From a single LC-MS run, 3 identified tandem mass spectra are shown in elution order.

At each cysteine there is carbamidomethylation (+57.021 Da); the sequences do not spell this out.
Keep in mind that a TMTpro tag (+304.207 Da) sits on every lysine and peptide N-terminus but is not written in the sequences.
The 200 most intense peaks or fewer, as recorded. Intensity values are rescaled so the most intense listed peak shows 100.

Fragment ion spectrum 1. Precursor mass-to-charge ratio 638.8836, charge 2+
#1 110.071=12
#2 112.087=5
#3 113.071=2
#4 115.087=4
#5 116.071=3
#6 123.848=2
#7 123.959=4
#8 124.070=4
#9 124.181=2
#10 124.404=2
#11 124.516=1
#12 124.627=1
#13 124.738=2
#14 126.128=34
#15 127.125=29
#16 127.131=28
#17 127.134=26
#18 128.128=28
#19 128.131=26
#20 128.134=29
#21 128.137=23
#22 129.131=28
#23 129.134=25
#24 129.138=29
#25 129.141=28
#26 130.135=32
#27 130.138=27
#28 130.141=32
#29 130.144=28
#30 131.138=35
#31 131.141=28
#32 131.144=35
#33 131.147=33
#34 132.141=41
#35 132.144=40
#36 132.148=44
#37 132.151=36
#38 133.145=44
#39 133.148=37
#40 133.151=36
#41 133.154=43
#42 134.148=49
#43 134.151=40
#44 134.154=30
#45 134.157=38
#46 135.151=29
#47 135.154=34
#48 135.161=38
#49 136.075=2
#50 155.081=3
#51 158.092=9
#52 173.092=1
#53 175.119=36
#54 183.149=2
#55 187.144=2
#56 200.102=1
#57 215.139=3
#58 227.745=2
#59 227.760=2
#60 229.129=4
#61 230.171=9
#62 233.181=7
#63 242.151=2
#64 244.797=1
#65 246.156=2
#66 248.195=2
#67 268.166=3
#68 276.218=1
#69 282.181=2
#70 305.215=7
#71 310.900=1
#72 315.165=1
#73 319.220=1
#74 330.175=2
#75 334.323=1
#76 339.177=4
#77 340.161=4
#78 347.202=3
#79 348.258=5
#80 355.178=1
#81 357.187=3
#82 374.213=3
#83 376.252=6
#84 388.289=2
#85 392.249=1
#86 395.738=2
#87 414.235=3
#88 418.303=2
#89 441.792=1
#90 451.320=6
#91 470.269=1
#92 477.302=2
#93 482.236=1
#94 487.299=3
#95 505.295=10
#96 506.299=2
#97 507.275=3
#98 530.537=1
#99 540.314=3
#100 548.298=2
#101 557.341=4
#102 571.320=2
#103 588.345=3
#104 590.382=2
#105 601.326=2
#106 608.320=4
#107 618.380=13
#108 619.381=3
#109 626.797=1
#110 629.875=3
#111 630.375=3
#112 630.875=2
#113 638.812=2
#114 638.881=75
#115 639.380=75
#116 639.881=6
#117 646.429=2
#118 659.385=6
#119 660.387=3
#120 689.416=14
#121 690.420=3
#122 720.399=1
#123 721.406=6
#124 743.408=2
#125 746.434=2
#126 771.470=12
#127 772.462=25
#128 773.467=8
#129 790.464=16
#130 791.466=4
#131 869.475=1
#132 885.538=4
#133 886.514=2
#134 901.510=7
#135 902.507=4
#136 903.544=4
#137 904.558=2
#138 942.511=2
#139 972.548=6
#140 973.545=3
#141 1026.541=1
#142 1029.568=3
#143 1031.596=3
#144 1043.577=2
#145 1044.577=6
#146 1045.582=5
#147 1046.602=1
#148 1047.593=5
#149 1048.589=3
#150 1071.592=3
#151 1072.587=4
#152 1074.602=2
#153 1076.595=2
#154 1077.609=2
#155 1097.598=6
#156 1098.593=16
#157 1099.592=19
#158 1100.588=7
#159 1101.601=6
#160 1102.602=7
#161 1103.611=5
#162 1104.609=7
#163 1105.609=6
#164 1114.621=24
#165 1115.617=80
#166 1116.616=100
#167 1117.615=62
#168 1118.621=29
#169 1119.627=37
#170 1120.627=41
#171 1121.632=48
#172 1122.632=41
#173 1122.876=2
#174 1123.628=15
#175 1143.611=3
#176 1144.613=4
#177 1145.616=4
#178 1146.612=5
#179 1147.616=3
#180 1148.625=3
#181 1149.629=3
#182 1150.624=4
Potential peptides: {"AELATLQAR": "confident"}
Intensity explained: 66%; Protein: Centrosomal protein of 131 kDa (CEP131, Q9UPN4); Residues whose order the peaks leave open: none
Peaks accounted for: 175.12 [y1+], 246.16 [y2+], 374.21 [y3+], 487.30 [y4+], 588.35 [y5+], 659.39 [y6+], 772.46 [y7+], 901.51 [y8+], 376.25 [b1+], 505.30 [b2+], 618.38 [b3+], 689.42 [b4+], 790.46 [b5+], 903.54 [b6+], 1031.60 [b7+], 158.09 [y1-NH3+], 229.13 [y2-NH3+], 357.19 [y3-NH3+], 470.27 [y4-NH3+], 571.32 [y5-NH3+], 885.54 [b6-H2O+], 348.26 [a1+], 477.30 [a2+], 590.38 [a3+], 629.88 [p-H2O++], 630.38 [p-NH3++], 638.88 [p++], 414.24 [int. ATLQ], 112.09 [imm(R-NH3)], 305.22 [whole tag], 126.13 [reporter], 127.13 [reporter], 127.13 [reporter], 127.13 [reporter], 128.13 [reporter], 128.13 [reporter], 128.13 [reporter], 128.14 [reporter], 129.13 [reporter], 129.13 [reporter], 129.14 [reporter], 129.14 [reporter], 130.14 [reporter], 130.14 [reporter], 130.14 [reporter], 130.14 [reporter], 131.14 [reporter], 131.14 [reporter], 131.14 [reporter], 131.15 [reporter], 132.14 [reporter], 132.14 [reporter], 132.15 [reporter], 132.15 [reporter], 133.15 [reporter], 133.15 [reporter], 133.15 [reporter], 133.15 [reporter], 134.15 [reporter], 134.15 [reporter], 134.15 [reporter], 134.16 [reporter], 135.15 [reporter], 135.15 [reporter], 135.16 [reporter], 506.30 [b2+ iso1], 619.38 [b3+ iso1], 630.88 [p-NH3++ iso1], 639.38 [p++ iso1], 639.88 [p++ iso2], 660.39 [y6+ iso1], 690.42 [b4+ iso1], 773.47 [y7+ iso1], 791.47 [b5+ iso1], 902.51 [y8+ iso1]
Probably co-isolated: SDTLPLATR [z=2] - 347.20 [y3+], 507.28 [b2+], 557.34 [y5+], 608.32 [b3+], 721.41 [b4+], 771.47 [y7+]

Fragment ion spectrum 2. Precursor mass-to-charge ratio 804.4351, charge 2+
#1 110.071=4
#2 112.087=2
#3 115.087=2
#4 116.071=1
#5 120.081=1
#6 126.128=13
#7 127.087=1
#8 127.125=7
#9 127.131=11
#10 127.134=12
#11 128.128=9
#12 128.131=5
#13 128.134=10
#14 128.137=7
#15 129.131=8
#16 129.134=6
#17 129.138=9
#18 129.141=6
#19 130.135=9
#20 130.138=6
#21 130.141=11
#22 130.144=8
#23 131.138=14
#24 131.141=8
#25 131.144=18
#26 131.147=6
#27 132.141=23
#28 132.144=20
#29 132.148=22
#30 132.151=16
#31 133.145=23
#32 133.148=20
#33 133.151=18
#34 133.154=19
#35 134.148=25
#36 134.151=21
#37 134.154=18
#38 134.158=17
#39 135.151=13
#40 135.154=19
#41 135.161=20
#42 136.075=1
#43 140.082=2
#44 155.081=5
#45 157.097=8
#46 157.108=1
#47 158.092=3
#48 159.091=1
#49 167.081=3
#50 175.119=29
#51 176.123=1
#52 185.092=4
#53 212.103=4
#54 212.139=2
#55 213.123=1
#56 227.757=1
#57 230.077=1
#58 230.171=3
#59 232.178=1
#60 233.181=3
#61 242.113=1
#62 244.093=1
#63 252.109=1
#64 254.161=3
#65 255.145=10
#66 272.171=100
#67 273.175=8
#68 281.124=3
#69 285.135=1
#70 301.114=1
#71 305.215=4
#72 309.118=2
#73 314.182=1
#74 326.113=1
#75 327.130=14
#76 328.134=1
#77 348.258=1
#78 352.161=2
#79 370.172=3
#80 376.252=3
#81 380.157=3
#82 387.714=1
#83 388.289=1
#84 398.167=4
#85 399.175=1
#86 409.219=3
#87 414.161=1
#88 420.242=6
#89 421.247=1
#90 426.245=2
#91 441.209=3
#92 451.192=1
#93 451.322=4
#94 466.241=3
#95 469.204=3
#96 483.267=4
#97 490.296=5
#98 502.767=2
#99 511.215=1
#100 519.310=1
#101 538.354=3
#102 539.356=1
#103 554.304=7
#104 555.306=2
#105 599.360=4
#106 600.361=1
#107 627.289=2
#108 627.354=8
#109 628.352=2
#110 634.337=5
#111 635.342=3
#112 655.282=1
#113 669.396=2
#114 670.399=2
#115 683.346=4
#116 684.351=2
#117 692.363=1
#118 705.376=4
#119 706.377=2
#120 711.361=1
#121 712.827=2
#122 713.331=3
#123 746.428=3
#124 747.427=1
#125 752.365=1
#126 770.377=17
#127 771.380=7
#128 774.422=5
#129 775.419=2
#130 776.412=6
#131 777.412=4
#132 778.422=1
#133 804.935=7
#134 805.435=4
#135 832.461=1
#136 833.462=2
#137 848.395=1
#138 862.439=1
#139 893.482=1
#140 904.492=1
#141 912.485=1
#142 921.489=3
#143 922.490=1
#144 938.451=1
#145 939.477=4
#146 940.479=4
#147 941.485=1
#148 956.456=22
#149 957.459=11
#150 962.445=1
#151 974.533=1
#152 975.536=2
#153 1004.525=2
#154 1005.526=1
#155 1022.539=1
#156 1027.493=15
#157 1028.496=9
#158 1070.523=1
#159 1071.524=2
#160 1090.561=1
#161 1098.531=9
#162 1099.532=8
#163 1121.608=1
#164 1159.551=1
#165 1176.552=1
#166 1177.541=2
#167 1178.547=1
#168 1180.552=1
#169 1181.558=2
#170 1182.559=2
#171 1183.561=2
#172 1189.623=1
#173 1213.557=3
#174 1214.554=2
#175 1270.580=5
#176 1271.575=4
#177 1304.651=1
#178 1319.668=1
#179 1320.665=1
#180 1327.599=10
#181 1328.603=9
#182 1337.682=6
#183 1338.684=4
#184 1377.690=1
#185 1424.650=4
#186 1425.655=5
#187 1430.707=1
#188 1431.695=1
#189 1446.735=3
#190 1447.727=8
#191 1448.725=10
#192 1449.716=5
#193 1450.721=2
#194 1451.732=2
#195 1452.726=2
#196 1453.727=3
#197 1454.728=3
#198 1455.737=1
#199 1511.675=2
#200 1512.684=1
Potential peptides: {"DVDAAYMSK": "fairly confident"}
Intensity explained: 48%; Protein: Keratin, type II cytoskeletal 7 (KRT7, P08729); Residues whose order the peaks leave open: none
Peaks accounted for: 451.32 [y1+], 538.35 [y2+], 669.40 [y3+], 832.46 [y4+], 974.53 [y6+], 420.24 [b1+], 519.31 [b2+], 634.34 [b3+], 705.38 [b4+], 776.41 [b5+], 939.48 [b6+], 1070.52 [b7+], 136.08 [imm(Y)], 305.22 [whole tag], 126.13 [reporter], 127.13 [reporter], 127.13 [reporter], 127.13 [reporter], 128.13 [reporter], 128.13 [reporter], 128.13 [reporter], 128.14 [reporter], 129.13 [reporter], 129.13 [reporter], 129.14 [reporter], 129.14 [reporter], 130.14 [reporter], 130.14 [reporter], 130.14 [reporter], 130.14 [reporter], 131.14 [reporter], 131.14 [reporter], 131.14 [reporter], 131.15 [reporter], 132.14 [reporter], 132.14 [reporter], 132.15 [reporter], 132.15 [reporter], 133.15 [reporter], 133.15 [reporter], 133.15 [reporter], 133.15 [reporter], 134.15 [reporter], 134.15 [reporter], 134.15 [reporter], 134.16 [reporter], 135.15 [reporter], 135.15 [reporter], 135.16 [reporter], 421.25 [b1+ iso1], 539.36 [y2+ iso1], 635.34 [b3+ iso1], 670.40 [y3+ iso1], 706.38 [b4+ iso1], 777.41 [b5+ iso1], 778.42 [b5+ iso2], 940.48 [b6+ iso1], 941.49 [b6+ iso2]

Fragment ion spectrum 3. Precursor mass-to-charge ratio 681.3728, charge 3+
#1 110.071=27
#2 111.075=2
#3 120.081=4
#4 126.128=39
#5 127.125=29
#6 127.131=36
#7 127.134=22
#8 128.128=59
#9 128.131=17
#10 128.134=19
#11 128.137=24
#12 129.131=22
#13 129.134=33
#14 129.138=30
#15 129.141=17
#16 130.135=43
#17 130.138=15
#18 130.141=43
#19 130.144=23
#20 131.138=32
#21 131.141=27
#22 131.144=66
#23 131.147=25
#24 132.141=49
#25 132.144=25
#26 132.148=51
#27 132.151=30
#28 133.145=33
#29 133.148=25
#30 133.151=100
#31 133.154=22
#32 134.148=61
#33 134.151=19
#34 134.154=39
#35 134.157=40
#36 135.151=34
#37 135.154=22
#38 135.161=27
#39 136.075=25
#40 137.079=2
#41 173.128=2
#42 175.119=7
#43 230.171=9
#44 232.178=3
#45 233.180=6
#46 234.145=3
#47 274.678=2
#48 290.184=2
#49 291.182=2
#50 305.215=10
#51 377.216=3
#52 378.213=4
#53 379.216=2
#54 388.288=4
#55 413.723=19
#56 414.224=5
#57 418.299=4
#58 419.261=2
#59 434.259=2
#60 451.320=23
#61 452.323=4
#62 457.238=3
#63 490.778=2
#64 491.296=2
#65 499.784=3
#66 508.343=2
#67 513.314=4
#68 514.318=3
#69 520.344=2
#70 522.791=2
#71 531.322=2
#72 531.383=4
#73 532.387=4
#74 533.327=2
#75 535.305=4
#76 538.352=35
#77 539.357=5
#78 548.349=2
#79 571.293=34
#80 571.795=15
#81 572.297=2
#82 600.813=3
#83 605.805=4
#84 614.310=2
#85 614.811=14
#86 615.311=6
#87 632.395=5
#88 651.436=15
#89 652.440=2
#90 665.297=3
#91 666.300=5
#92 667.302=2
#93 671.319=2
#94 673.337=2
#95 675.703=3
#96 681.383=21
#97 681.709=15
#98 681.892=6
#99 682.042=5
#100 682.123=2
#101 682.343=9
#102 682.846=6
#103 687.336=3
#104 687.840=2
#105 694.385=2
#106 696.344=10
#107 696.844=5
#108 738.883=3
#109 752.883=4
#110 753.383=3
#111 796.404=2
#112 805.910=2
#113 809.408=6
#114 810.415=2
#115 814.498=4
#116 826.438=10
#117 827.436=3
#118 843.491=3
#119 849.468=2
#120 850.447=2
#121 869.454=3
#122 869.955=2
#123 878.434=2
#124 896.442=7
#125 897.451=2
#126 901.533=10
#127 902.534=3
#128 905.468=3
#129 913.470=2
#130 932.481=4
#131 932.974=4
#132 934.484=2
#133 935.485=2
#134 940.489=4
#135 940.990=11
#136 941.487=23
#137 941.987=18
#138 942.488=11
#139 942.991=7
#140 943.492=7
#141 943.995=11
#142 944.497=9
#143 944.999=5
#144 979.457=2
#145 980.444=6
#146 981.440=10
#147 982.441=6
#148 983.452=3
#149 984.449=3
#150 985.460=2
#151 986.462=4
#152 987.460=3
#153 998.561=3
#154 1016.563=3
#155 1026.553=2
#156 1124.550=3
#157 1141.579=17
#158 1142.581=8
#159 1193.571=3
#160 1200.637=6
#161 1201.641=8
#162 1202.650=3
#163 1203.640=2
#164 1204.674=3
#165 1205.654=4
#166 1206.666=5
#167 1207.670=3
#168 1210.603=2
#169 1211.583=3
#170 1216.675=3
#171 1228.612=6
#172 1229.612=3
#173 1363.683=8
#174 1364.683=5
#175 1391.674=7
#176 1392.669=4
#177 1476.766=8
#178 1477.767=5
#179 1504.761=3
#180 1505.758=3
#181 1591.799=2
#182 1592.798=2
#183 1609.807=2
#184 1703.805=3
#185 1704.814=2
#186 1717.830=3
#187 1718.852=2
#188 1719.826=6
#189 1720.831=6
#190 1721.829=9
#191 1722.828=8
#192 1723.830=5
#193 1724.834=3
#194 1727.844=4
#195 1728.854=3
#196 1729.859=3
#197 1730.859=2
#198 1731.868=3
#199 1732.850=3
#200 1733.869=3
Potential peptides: {"SRYDSIDSYLSK": "confident"}
Intensity explained: 77%; Protein: Glutamate--cysteine ligase catalytic subunit (GCLC, P48506); Residues whose order the peaks leave open: S1-R2, Y3-D4
Peaks accounted for: 451.32 [y1+], 538.35 [y2+], 651.44 [y3+], 814.50 [y4+], 901.53 [y5+], 1016.56 [y6+], 1216.68 [y8+], 548.35 [b2+], 274.68 [b2++], 826.44 [b4+], 413.72 [b4++], 913.47 [b5+], 457.24 [b5++], 1026.55 [b6+], 1141.58 [b7+], 571.29 [b7++], 1228.61 [b8+], 614.81 [b8++], 1391.67 [b9+], 696.34 [b9++], 1504.76 [b10+], 752.88 [b10++], 1591.80 [b11+], 796.40 [b11++], 520.34 [y2-H2O+], 1476.77 [y10-H2O+], 738.88 [y10-H2O++], 531.32 [b2-NH3+], 694.39 [b3-NH3+], 809.41 [b4-NH3+], 896.44 [b5-NH3+], 1124.55 [b7-NH3+], 1210.60 [b8-H2O+], 1211.58 [b8-NH3+], 605.81 [b8-H2O++], 687.34 [b9-H2O++], 998.56 [a6+], 1363.68 [a9+], 675.70 [p-NH3+++], 136.08 [imm(Y)], 305.22 [whole tag], 126.13 [reporter], 127.13 [reporter], 127.13 [reporter], 127.13 [reporter], 128.13 [reporter], 128.13 [reporter], 128.13 [reporter], 128.14 [reporter], 129.13 [reporter], 129.13 [reporter], 129.14 [reporter], 129.14 [reporter], 130.14 [reporter], 130.14 [reporter], 130.14 [reporter], 130.14 [reporter], 131.14 [reporter], 131.14 [reporter], 131.14 [reporter], 131.15 [reporter], 132.14 [reporter], 132.14 [reporter], 132.15 [reporter], 132.15 [reporter], 133.15 [reporter], 133.15 [reporter], 133.15 [reporter], 133.15 [reporter], 134.15 [reporter], 134.15 [reporter], 134.15 [reporter], 134.16 [reporter], 135.15 [reporter], 135.15 [reporter], 135.16 [reporter], 137.08 [imm(Y) iso1], 414.22 [b4++ iso1], 452.32 [y1+ iso1], 539.36 [y2+ iso1], 571.80 [b7++ iso1], 572.30 [b7++ iso2], 615.31 [b8++ iso1], 652.44 [y3+ iso1], 687.84 [b9-H2O++ iso1], 696.84 [b9++ iso1], 753.38 [b10++ iso1], 810.42 [b4-NH3+ iso1], 827.44 [b4+ iso1], 897.45 [b5-NH3+ iso1], 902.53 [y5+ iso1], 1142.58 [b7+ iso1], 1229.61 [b8+ iso1], 1364.68 [a9+ iso1], 1392.67 [b9+ iso1], 1477.77 [y10-H2O+ iso1], 1505.76 [b10+ iso1], 1592.80 [b11+ iso1]

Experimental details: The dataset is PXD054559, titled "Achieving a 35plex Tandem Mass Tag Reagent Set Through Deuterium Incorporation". Organism(s): Homo sapiens. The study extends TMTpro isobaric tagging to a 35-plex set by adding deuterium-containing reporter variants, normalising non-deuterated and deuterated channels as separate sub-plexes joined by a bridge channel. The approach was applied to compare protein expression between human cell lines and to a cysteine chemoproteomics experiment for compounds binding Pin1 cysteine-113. Conditions of this sample: material: cells. The proteins had been digested by trypsin. Fragmented by HCD.